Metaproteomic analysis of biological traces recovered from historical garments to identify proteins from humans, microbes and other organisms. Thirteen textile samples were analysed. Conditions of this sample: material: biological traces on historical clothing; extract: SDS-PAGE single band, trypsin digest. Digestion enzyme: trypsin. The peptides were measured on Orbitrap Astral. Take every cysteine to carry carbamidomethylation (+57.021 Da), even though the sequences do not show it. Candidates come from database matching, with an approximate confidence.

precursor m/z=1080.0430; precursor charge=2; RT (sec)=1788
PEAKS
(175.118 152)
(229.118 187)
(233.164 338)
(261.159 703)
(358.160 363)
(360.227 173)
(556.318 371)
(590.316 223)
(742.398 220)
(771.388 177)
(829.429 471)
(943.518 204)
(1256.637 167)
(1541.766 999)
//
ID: FIVEEPSTQDAISWGPINR (prob. 0.90)
Formula: C97H147N25O31
Theoretical neutral mass: 2158.0695 Da
Matched intensity: 91%
Observed mass: 2158.071 Da
Residues whose order the peaks leave open: F1-I2, P6-T8, Q9-I12, G15-N18
Fragment matches:
* 1541.766 = y14
* 261.159 = b2
* 829.429 = y7
* 556.318 = y5
* 358.160 = VEE internal
* 233.164 = a2
* 742.398 = y6
* 229.118 = VE internal
* 771.388 = y14(2+)
* 360.227 = b3
* 1256.637 = y11
* 175.118 = y1